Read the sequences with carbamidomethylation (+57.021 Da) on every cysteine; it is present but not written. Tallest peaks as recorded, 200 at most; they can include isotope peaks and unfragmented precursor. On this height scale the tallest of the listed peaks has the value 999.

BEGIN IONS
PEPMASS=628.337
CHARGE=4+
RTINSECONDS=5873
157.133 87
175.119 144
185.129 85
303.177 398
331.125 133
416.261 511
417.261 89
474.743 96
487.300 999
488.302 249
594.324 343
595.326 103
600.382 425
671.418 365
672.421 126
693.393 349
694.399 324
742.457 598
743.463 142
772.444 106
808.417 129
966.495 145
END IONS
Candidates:
* HTEILVDTGIM(ox)SGADIVAAIALGAR, 90%
Modified residues: oxidation on M11; Formula: C108H184N30O36S; Calculated monoisotopic mass: 2509.3210 Da; Precursor neutral mass: 2509.319 Da
Peak labels: internal AI-CO = 157.133, y1+ = 175.119, internal AI = 185.129, y3+ = 303.177, internal SGAD = 331.125, y4+ = 416.261, y4+ isotope = 417.261, b9-H2O++ = 474.743, y5+ = 487.300, y5+ isotope = 488.302, b5+ = 594.324, b5+ isotope = 595.326, y6+ = 600.382, y7+ = 671.418, y7+ isotope = 672.421, b6+ = 693.393, y8+ = 742.457, y8+ isotope = 743.463, b7+ = 808.417, b9+ = 966.495

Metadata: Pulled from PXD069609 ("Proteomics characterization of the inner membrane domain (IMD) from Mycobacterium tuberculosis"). Sampled organism(s): Mycobacterium tuberculosis TBR27. Membrane domains of Mycobacterium tuberculosis were separated by sucrose density gradient into the inner membrane domain (IMD) and the conventional plasma membrane-cell wall fraction (PM-CW). Proteomes were compared in biological triplicates. A separate IP experiment used PyrD-HA to purify IMD vesicles, with wild-type as negative control. The sample: material: inner membrane domain fraction; medium: Middlebrook 7H9 with OADC. Digestion protease: trypsin. Data were collected on Q Exactive.